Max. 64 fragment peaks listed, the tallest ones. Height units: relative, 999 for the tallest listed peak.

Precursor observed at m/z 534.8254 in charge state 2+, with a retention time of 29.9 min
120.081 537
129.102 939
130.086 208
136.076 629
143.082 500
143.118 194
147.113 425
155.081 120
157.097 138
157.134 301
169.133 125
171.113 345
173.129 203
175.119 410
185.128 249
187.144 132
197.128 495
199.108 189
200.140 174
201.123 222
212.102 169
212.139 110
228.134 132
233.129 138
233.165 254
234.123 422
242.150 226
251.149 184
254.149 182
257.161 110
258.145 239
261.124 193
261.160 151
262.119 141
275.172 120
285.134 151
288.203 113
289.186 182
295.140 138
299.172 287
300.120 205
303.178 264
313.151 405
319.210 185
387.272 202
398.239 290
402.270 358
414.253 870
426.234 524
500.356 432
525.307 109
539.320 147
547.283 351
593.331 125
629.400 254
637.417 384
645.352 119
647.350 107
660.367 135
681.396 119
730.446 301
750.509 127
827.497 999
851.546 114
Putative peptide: AAVPTNIIAAK (0.99)
Monoisotopic mass: 1067.6339 Da; Share of listed intensity explained: 40%; Bonds covered: 7 of 10; Protein: V-type proton ATPase subunit H (Atp6v1h, Q8BVE3); Taxon: Mus musculus; Specificity: one end was not made by the enzyme; Stretches of unproven order: N6-I7
Matched peaks: 129.102 (y1-H2O), 130.086 (y1-NH3), 143.082 (b2), 147.113 (y1), 200.140 (y2-H2O), 201.123 (y2-NH3), 242.150 (b3), 289.186 (y3), 295.140 (internal PTN-H2O), 313.151 (internal PTN), 402.270 (y4), 414.253 (y8^2+), 426.234 (internal PTNI), 539.320 (internal PTNII), 629.400 (y6), 730.446 (y7), 827.497 (y8)

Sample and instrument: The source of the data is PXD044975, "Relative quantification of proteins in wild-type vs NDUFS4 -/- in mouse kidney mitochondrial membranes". The specimen is from Mus musculus. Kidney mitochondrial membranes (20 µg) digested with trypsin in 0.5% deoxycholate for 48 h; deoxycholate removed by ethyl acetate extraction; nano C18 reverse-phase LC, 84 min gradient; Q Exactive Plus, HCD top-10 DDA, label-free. Sample details: material: kidney mitochondrial membranes; genotype: wild type; health: healthy; time: age 4-5 weeks. Digest: trypsin. Fragmentation was carried out by HCD.